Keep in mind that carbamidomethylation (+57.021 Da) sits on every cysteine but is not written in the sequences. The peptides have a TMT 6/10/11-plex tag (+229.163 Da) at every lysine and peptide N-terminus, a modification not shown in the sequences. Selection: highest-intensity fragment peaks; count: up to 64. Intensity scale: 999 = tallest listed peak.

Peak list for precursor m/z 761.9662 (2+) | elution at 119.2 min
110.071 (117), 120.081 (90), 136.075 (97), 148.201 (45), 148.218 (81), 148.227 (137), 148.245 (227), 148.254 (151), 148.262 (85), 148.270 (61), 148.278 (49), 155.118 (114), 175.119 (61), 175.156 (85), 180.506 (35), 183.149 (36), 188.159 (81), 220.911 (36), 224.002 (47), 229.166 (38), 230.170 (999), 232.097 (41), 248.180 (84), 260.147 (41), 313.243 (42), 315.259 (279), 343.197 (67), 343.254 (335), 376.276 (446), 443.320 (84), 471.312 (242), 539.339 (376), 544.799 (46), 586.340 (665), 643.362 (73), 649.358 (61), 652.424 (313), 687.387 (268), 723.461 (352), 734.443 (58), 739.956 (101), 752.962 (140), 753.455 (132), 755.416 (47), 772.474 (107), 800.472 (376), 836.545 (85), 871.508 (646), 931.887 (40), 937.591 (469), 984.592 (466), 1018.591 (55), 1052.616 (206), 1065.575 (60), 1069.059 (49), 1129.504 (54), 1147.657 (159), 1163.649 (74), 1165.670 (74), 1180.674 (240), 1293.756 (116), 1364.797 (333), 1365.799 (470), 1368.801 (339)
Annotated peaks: 230.17 cleaved tag; 586.34 b3; 871.51 b6; 937.59 y6; 984.59 b7; 376.28 y1; 539.34 y2; 800.47 b5; 723.46 y4; 343.25 b1; 652.42 y3; 315.26 a1; 687.39 b4; 471.31 b2; 1180.67 y8; 1052.62 y7; 1147.66 b8; 752.96 prec-H2O(2+); 753.46 prec-NH3(2+); 772.47 a5; 136.08 imm. Y; 836.55 y5; 443.32 a2; 1163.65 y8-NH3
Suggested sequence: LQDTLALYK
Conf.: confident
Mods: only the fixed ones
Chemical formula: C65[13C]8H121N13[15N]2O19
Calculated mass: 1521.9172 Da
Mass error: +0.4 ppm
Explained intensity: 66%
Bonds covered: 8 of 8
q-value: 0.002
From protein: Spectrin beta chain (SPTBN1, A0ABI7VQT8)
Position in protein: 845-853
Protein's organism: Felis catus
Observed mass: 1521.918 Da

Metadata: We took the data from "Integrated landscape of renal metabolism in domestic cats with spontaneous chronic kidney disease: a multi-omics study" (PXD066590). This sample is of Felis catus origin. Experimental condition: material: kidney medulla. Enzyme used for proteolysis: trypsin. Source instrument: Orbitrap Fusion Lumos.